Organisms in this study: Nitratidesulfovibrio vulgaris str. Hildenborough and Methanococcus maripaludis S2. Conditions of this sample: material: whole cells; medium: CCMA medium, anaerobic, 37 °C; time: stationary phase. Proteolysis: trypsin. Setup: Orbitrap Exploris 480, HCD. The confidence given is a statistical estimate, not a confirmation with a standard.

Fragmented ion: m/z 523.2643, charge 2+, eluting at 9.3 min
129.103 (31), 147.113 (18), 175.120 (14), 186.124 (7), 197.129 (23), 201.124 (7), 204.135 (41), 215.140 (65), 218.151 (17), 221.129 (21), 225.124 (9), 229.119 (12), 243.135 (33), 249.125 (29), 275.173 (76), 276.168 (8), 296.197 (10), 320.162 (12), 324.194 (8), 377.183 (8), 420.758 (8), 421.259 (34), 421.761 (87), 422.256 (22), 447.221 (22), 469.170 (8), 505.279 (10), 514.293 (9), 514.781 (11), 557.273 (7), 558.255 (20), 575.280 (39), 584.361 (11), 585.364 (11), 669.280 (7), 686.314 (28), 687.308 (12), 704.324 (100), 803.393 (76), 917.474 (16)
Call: ELVEQNDAK, secure
Modified residues: none; Formula: C43H72N12O18; Bond coverage: 6 of 8; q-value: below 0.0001; Protein's organism: Methanococcus maripaludis; Neutral mass: 1044.514 Da; Residues the ladder does not order: E1-L2, N6-D7
Matched peaks:
* 129.103 = y1-H2O
* 147.113 = y1
* 201.124 = y2-NH3
* 215.140 = a2
* 218.151 = y2
* 225.124 = b2-H2O
* 229.119 = int(VE)
* 243.135 = b2
* 324.194 = b3-H2O
* 447.221 = y4
* 557.273 = y5-H2O
* 558.255 = y5-NH3
* 575.280 = y5
* 686.314 = y6-H2O
* 704.324 = y6
* 803.393 = y7